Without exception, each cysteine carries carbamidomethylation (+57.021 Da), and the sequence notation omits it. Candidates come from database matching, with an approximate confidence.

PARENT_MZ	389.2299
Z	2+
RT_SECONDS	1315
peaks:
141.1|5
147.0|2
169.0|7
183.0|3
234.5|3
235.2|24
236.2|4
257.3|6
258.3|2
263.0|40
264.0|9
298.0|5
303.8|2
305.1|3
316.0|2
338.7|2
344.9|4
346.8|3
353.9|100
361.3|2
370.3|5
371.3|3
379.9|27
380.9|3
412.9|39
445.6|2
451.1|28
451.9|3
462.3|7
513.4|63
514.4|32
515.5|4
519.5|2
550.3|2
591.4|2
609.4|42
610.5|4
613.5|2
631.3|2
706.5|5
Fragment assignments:
353.9 → y6++
609.4 → y5
379.9 → prec-H2O++
169.0 → b2
462.3 → y4
706.5 → y6
141.1 → a2
610.5 → y5 isotope
361.3 → y3
631.3 → b6
591.4 → y5-H2O
Top hit: APFTLTK
Est. probability: 98%
Other candidates: none in contention
Theoretical neutral mass: 776.4432 Da; Precursor error: +2.6 ppm; Share of listed intensity explained: 40%; Bond coverage: 5 of 6; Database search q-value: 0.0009; Neutral mass: 776.445 Da; Residues the ladder does not order: L5-T6

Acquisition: The proteins were cleaved with trypsin. The technique used to fragment the peptides was CID. Fragment m/z values are accurate only to about 0.5.